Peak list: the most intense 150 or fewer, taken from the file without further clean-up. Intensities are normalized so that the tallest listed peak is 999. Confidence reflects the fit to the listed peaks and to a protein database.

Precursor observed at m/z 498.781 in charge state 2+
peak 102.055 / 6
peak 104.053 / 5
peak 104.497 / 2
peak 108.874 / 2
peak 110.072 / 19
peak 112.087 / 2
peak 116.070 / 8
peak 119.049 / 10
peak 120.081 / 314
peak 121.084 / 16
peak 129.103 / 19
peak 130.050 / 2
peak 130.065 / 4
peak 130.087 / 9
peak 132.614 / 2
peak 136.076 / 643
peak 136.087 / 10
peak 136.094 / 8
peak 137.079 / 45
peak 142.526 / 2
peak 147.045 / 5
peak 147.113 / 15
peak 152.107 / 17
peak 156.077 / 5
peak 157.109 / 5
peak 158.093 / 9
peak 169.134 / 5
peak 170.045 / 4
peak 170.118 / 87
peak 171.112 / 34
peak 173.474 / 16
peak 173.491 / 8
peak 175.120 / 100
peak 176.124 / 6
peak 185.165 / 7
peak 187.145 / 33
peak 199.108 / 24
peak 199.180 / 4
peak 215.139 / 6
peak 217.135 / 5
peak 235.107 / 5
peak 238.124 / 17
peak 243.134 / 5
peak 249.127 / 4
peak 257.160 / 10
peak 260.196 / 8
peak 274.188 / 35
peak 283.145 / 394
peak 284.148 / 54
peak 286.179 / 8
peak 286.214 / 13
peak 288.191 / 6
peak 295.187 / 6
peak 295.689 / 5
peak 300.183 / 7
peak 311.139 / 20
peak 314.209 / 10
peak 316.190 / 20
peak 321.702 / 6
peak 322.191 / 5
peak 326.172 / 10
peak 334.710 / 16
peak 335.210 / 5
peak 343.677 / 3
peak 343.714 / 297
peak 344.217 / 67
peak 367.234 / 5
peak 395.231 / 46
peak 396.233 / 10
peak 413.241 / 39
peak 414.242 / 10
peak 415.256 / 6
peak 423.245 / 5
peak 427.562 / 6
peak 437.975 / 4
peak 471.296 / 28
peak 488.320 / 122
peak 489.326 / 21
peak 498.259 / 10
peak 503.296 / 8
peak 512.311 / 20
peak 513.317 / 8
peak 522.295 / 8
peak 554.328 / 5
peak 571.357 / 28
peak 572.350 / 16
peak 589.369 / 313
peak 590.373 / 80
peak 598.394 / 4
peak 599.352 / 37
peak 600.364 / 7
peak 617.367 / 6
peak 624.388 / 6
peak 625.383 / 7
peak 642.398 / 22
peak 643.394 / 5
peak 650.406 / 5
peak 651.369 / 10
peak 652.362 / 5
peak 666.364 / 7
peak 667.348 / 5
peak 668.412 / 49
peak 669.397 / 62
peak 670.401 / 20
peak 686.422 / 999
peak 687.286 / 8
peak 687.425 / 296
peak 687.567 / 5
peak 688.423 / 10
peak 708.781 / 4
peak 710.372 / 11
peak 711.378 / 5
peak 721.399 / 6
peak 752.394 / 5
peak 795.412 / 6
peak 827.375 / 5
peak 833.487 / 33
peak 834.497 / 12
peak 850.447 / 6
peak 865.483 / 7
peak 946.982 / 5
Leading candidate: YFPTK(+86.04)VR (prob. 0.90)
Modified residues: hydroxyisobutyrylation on K5
Molecular formula: C48H73N11O12
Calculated monoisotopic mass: 995.5440 Da
Intensity explained: 87%
Bond coverage: 6 of 6
Residues whose order the peaks leave open: none
Matched peaks: immonium R-17 112.087, immonium F 120.081, immonium F isotope 121.084, immonium Y 136.076, immonium Y isotope 137.079, y1-18 157.109, y1-17 158.093, internal PT-28 171.112, y1 175.120, y1 isotope 176.124, internal PT 199.108, y2-17 257.160, y2 274.188, a2 283.145, a2 isotope 284.148, y4-18(2+) 286.179, internal K(+86.04)V-28 286.214, internal TK(+86.04)-28 288.191, y4(2+) 295.187, b2 311.139, internal K(+86.04)V 314.209, internal TK(+86.04) 316.190, y5-18(2+) 334.710, y5-18(2+) isotope 335.210, y5(2+) 343.714, y5(2+) isotope 344.217, internal PTK(+86.04)-18 395.231, internal PTK(+86.04)-18 isotope 396.233, internal PTK(+86.04) 413.241, internal PTK(+86.04) isotope 414.242, internal TK(+86.04)V 415.256, y3-17 471.296, y3 488.320, y3 isotope 489.326, internal PTK(+86.04)V 512.311, internal PTK(+86.04)V isotope 513.317, y4-18 571.357, y4 589.369, y4 isotope 590.373, y5-18 668.412, y5-17 669.397, y5-17 isotope 670.401, y5 686.422, y5 isotope 687.425, y5 2nd isotope 688.423, y6 833.487, y6 isotope 834.497

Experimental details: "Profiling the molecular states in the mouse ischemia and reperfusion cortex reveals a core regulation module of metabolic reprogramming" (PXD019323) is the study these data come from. Sample species: Mus musculus. The peptides come from proteins digested with trypsin. Fragmentation by HCD; spectra measured on Q Exactive Plus.